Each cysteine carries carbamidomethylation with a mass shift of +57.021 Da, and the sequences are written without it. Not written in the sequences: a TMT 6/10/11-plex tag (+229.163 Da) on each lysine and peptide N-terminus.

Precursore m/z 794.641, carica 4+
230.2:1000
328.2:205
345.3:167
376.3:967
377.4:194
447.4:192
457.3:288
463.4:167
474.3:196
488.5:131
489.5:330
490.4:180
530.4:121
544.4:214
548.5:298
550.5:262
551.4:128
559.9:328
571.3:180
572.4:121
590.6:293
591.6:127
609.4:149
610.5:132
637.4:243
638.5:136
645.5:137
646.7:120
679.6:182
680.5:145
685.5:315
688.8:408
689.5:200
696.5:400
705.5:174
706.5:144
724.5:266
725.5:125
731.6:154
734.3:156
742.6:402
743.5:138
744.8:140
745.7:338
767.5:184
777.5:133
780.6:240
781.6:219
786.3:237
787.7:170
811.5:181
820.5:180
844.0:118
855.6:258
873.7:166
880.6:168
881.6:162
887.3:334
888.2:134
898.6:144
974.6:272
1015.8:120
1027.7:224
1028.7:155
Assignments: 376.3 -> y1 +K | 489.5 -> y2 +I | 590.6 -> y3 +T | 705.5 -> y4 +D | 820.5 -> y5 +D | 345.3 -> b1 +D | 474.3 -> b2 +E | 637.4 -> b3 +Y | 724.5 -> b4 +S | 811.5 -> b5 +S | 898.6 -> b6 +S | 1027.7 -> b7 +E | 887.3 -> b12++ | 609.4 -> a3 | 696.5 -> a4 | 377.4 -> y1 13C | 591.6 -> y3 13C | 725.5 -> b4 13C | 1028.7 -> b7 13C
Candidate peptides: {"DEYSSSETTGEKPEQNDDDTIK": 0.99}
Modifications: only the fixed ones; Molecular formula: C124[13C]12H214N29[15N]3O54; Share of listed intensity explained: 33%; Backbone bonds with an ion: 13 of 21; Measured neutral mass: 3174.535 Da

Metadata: Organism: Homo sapiens. Proteolytic enzyme: trypsin. Fragmentation by HCD; spectra measured on Orbitrap Fusion. Fragment m/z values are accurate only to about 0.5.